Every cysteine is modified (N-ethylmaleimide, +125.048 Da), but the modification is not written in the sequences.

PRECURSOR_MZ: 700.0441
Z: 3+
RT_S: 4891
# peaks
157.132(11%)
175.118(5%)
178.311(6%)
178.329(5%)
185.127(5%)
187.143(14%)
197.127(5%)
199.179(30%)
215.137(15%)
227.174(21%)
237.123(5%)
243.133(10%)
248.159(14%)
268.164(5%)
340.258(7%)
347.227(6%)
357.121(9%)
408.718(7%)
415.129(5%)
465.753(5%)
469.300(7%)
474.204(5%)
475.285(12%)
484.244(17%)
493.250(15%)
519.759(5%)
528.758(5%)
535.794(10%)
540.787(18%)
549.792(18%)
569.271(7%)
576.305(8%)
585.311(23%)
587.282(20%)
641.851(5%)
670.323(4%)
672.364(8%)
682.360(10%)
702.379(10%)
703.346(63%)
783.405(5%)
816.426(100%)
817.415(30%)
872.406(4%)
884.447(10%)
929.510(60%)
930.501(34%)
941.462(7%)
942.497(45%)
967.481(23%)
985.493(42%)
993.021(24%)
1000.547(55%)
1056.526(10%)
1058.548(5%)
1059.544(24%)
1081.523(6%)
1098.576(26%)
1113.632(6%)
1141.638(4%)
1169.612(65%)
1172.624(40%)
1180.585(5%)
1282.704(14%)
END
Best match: LTAERPDTTLAIICGAVTK
Confidence: firm, 99%
Molecular formula: C91H156N24O30S
Backbone bonds with an ion: 12 of 18
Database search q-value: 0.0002
Measured neutral mass: 2097.110 Da
Fragment assignments:
* 157.13 = int. LA-28
* 185.13 = int. LA
* 187.14 = a2
* 197.13 = b2-18
* 199.18 = int. II-28
* 215.14 = b2
* 227.17 = int. II
* 248.16 = y2
* 268.16 = b3-18
* 347.23 = y3
* 357.12 = int. CGA
* 408.72 = y7^2
* 475.29 = y5
* 484.24 = b9-18^2
* 493.25 = b9^2
* 540.79 = b10-18^2
* 549.79 = b10^2
* 576.31 = b11-18^2
* 585.31 = b11^2
* 641.85 = b12^2
* 703.35 = y6
* 783.41 = b7
* 816.43 = y7
* 884.45 = b8
* 929.51 = y8
* 942.50 = y17^2
* 967.48 = b9-18
* 985.49 = b9
* 993.02 = y18^2
* 1000.55 = y9
* 1098.58 = b10
* 1113.63 = y10
* 1169.61 = b11
* 1282.70 = b12

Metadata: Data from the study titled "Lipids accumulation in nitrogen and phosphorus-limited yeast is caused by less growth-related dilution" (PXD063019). The study covers Yarrowia lipolytica and Rhodotorula toruloides. Recorded for this sample: strain: IFO0880; material: cells; method: label-free data-dependent acquisition, Orbitrap Fusion Lumos. Proteolysis was carried out with trypsin. The spectra were recorded with HCD fragmentation.